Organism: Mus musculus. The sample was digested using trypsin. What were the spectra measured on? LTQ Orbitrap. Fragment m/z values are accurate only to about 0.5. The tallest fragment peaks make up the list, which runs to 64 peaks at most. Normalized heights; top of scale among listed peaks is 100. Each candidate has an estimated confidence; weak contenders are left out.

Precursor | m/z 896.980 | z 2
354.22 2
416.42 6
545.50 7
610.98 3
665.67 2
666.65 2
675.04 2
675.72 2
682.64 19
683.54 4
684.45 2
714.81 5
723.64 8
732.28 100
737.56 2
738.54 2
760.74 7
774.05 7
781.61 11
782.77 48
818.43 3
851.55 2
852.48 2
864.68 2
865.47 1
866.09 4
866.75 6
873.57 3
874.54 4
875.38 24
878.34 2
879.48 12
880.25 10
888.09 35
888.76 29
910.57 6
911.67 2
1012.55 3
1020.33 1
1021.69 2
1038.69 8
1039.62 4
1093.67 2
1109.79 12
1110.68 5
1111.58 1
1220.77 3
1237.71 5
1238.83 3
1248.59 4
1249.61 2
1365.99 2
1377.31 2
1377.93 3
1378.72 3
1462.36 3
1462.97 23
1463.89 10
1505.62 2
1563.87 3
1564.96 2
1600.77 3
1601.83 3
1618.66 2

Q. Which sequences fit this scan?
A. [Carbamidomethyl]-TATPQQAQEVHEKLR - fairly confident

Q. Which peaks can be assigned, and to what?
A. [(416.42, "y3"), (545.50, "y4"), (682.64, "y5"), (781.61, "y6"), (910.57, "y7"), (1038.69, "y8"), (1109.79, "y9"), (1237.71, "y10"), (1462.97, "y12"), (732.28, "y12²⁺"), (1563.87, "y13"), (782.77, "y13²⁺"), (1012.55, "b9"), (1248.59, "b11"), (1377.93, "b12"), (737.56, "b7-H2O"), (1093.67, "b10-H2O"), (888.09, "p-H2O²⁺"), (911.67, "y7 iso1"), (1039.62, "y8 iso1"), (1110.68, "y9 iso1"), (1238.83, "y10 iso1"), (1249.61, "b11 iso1"), (1463.89, "y12 iso1"), (1564.96, "y13 iso1")]